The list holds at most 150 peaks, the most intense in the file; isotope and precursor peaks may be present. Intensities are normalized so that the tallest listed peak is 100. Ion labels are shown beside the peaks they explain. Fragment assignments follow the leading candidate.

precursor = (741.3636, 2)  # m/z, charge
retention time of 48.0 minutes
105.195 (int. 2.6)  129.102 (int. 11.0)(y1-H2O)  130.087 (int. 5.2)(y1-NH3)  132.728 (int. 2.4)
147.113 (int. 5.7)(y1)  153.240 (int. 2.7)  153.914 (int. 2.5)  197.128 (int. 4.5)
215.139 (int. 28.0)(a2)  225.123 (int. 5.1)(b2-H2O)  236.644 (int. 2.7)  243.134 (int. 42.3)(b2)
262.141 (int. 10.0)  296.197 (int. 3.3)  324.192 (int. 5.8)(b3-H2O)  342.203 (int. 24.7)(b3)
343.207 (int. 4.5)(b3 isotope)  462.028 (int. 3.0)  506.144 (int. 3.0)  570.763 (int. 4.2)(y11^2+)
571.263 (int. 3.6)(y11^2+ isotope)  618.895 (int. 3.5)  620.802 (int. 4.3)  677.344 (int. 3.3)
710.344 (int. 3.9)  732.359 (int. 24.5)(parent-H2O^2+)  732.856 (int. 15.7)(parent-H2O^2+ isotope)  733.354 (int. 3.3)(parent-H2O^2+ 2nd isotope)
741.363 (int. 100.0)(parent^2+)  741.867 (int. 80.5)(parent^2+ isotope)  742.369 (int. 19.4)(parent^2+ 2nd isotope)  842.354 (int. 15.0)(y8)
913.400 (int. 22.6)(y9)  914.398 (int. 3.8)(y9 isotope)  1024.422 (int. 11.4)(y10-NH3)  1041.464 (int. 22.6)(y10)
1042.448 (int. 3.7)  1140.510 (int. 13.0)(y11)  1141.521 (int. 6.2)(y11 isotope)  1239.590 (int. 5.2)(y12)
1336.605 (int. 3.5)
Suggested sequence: ELVVQAGNTGTQDK, carrying a sodium ion in place of a proton (+21.982 Da) at an undetermined site (prob. 40%)

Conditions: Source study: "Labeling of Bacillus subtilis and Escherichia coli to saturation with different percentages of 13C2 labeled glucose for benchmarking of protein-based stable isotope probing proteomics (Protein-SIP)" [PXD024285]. Organisms in this study: Escherichia coli and Bacillus subtilis subsp. subtilis 6051-HGW. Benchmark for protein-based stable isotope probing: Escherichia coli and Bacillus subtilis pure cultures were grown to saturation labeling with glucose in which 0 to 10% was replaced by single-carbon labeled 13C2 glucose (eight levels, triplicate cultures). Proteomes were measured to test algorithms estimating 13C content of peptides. For digestion, trypsin was used. How were the spectra acquired? On Q Exactive Plus, using HCD.